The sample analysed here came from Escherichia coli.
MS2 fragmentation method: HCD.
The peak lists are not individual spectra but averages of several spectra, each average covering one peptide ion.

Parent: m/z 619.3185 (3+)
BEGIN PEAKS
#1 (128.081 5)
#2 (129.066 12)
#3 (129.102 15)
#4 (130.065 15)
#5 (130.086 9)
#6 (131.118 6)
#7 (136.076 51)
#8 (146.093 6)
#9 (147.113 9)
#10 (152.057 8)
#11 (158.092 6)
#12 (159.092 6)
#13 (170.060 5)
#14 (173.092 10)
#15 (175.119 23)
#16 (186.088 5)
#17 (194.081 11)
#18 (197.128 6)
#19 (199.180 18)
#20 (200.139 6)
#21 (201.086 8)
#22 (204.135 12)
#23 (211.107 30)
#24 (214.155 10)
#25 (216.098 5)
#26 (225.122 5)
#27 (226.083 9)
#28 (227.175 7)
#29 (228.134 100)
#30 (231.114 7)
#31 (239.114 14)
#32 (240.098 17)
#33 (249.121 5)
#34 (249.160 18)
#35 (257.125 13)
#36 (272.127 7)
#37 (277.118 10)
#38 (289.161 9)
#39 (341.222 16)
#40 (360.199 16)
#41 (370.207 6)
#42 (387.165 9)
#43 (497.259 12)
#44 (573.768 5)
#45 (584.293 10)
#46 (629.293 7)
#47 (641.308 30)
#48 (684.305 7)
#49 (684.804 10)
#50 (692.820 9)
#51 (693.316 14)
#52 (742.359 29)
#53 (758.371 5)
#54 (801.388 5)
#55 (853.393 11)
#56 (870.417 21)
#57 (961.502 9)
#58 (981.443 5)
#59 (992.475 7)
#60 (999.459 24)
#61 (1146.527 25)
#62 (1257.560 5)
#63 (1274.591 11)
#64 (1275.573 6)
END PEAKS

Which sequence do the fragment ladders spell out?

Precursor m/z 619.3185 at 3+ works out to 1854.934 Da neutral mass.

For the y series, read from the C-terminus and start from water plus a proton (19.018):
y1 175.119: +156.101 = R
y2 289.161: +114.042 = N
y3 360.199: +71.038 = A
y4 497.259: +137.060 = H
y5 584.293: +87.034 = S
y6 641.308: +57.015 = G
y7 742.359: +101.051 = T
y8 870.417: +128.058 = Q
y9 999.459: +129.042 = E
y10 1146.527: +147.068 = F
y11 1274.591: +128.064 = Q
Beyond the last y ion, up to the whole peptide (MH+): 581.35 = a stretch of undetermined residues

b series, read from the N-terminus, beginning at a proton (1.007):
b2 228.134: +227.127 = perhaps A + R, or L/I + N, or Q + V (order unknown)
b3 341.222: +113.088 = L/I

b 341.222 plus y 1274.591 differs from the neutral mass plus two protons by 241.14 = perhaps L/I + Q (order unknown)

So far the sequence reads [gap 227.127]L[gap 241.14]QFEQTGSHANR, with masses in place of the unread parts. Leu and Ile weigh the same, so both are written L.

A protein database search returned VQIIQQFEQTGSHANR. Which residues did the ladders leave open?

Gap 227.127 -> VQ (227.127)
Gap 241.14 -> IQ (241.143)
The whole peptide comes to 1854.934 Da, against 1854.934 measured.

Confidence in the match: very high, 99%
Identified fragments:
158.092 y1-NH3
175.119 y1
186.088 int. AN
199.180 int. II-CO
200.139 a2
211.107 b2-NH3
227.175 int. II
228.134 b2
249.121 int. FE-CO
257.125 int. QQ
277.118 int. FE
289.161 y2
341.222 b3
360.199 y3
370.207 int. IQQ
497.259 y4
573.768 y10²⁺
584.293 y5
641.308 y6
692.820 y12-H2O²⁺
693.316 y12-NH3²⁺
742.359 y7
758.371 y13²⁺
853.393 y8-NH3
870.417 y8
981.443 y9-H2O
999.459 y9
1146.527 y10
1257.560 y11-NH3
1274.591 y11